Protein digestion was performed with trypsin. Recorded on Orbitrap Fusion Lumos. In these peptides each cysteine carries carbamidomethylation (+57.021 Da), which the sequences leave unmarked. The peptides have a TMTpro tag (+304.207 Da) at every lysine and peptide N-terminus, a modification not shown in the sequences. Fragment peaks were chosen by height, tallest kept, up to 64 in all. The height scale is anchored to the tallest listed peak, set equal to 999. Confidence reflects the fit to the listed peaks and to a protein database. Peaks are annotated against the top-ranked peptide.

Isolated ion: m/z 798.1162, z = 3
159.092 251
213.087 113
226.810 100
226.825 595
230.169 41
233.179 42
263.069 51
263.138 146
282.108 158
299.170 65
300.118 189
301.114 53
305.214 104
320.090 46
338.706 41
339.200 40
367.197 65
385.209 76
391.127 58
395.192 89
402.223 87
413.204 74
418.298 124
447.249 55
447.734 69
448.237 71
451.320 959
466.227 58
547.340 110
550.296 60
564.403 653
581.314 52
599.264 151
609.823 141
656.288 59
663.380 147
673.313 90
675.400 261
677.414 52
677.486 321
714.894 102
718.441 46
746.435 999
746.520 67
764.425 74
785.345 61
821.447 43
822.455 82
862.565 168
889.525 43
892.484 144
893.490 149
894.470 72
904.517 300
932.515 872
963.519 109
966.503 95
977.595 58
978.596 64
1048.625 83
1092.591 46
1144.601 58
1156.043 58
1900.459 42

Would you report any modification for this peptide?
No reportable modification.

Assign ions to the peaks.
451.320,y1+
564.403,y2+
677.486,y3+
862.565,y5+
977.595,y6+
1048.625,y7+
418.298,b1+
547.340,b2+
675.400,b3+
746.435,b4+
932.515,b5+
1144.601,b7+
718.441,a4+
904.517,a5+
213.087,int PD
282.108,int PDS-H2O
299.170,int GQL
300.118,int PDS
301.114,int DGQ
413.204,int PDSL
599.264,int PDSLAD
159.092,immonium W
305.214,whole tag
978.596,y6+ 13C

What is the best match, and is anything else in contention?
LEQAWPDSLADGQLIK
Certainty: almost certain

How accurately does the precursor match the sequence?
Taking 798.1171 as the calculated m/z, the error equals -1.1 ppm.

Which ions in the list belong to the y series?
y1, y2, y3, y5, y6 and y7.

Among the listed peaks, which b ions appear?
b1, b2, b3, b4, b5 and b7.